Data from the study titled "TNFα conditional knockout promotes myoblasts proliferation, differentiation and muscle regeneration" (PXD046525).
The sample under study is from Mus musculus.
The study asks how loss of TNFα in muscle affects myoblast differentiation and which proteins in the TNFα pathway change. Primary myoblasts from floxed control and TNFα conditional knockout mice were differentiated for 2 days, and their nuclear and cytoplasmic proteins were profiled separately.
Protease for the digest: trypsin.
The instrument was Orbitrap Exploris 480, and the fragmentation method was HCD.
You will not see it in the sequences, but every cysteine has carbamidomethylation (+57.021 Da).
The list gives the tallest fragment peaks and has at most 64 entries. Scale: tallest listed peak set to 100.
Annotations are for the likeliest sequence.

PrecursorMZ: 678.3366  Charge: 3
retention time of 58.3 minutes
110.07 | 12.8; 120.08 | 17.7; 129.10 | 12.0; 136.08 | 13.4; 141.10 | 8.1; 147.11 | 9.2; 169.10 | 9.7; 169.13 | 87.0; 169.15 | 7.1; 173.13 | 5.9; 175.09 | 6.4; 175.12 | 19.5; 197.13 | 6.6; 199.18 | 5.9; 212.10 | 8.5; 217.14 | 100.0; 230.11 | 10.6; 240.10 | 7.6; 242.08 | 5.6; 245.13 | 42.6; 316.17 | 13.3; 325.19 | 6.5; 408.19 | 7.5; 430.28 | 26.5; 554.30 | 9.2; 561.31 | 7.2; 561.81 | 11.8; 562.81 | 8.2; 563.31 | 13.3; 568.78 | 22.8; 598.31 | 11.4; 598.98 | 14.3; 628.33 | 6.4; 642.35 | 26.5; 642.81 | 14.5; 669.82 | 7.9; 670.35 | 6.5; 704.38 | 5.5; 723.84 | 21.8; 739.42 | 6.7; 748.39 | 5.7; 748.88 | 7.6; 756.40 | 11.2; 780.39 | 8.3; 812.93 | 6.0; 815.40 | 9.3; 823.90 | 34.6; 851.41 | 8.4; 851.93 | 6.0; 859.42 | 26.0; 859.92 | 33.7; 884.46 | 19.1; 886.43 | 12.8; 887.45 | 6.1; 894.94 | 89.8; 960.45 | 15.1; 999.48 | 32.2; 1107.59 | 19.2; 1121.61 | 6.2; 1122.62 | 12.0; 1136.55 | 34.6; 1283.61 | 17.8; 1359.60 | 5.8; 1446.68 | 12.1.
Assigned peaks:
110.07 imm H
120.08 imm F
136.08 imm Y
175.12 y1
212.10 int NP
217.14 a2
230.11 int AAS
245.13 b2
316.17 b3
430.28 y4
568.78 y10^2+
642.35 y6
723.84 y12^2+
756.40 y7
780.39 y13^2+
815.40 y14-NH3^2+
823.90 y14^2+
859.42 y15^2+
859.92 y15^2+ iso1
884.46 y8
886.43 y16-NH3^2+
894.94 y16^2+
960.45 y17^2+
999.48 y9
1136.55 y10
1283.61 y11
1446.68 y12
Possible sequences:
1. LMAASIYFHDQNPDAALR (0.99)
Modified residues: none; Elemental formula: C90H137N25O27S; Matched intensity: 64%; Bond coverage: 14 of 17; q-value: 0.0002; Protein's organism: Mus musculus; Observed mass: 2031.988 Da; Peptide ends: one end was not made by the enzyme; Order not fixed by the main ion series: P13-D14, A15-L17